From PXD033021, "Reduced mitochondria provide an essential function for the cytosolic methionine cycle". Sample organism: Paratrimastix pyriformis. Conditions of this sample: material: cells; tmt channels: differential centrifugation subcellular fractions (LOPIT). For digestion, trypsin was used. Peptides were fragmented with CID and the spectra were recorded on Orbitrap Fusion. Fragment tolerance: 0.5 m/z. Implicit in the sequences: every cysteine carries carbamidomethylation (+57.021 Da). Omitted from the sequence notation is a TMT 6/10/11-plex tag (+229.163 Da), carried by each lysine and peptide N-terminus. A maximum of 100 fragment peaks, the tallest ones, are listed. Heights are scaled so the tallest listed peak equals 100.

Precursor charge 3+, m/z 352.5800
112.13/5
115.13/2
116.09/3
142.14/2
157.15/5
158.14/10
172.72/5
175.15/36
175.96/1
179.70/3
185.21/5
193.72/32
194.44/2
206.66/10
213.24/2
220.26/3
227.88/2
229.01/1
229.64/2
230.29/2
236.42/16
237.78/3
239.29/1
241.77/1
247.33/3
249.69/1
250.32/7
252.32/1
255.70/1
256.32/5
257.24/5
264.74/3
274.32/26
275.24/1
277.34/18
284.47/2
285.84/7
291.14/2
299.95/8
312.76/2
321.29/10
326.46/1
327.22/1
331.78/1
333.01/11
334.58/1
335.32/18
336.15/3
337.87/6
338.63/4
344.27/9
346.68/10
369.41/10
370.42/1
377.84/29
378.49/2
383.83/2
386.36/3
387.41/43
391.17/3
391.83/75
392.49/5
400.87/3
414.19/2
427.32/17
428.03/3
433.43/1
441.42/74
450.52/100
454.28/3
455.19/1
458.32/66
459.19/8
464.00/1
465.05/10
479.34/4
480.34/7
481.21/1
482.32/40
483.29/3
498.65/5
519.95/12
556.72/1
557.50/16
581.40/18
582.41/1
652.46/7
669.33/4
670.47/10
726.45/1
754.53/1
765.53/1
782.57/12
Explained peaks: 391.83 b5^2, 441.42 b6^2, 458.32 y4, 387.41 y3, 482.32 b2-17, 175.15 y1, 193.72 b1^2, 274.32 y2, 335.32 b4^2, 581.40 b3-17, 557.50 y5, 782.57 b5, 346.68 p-18^3, 670.47 y6, 158.14 y1-17, 299.95 b3^2, 459.19 y4 iso1, 157.15 y1-18, 483.29 b2-17 iso1, 386.36 b1, 229.64 y4^2, 582.41 b3-17 iso1
Putative peptide: RLVAIVR
How sure: 99%
Modified residues: only the fixed ones | Precursor error: +0.4 ppm | From protein: Ankyrin repeat protein (PAPYR_10338, A0ABQ8U654) | Protein positions: 1731-1737 | Protein's organism: Paratrimastix pyriformis | Measured neutral mass: 1054.718 Da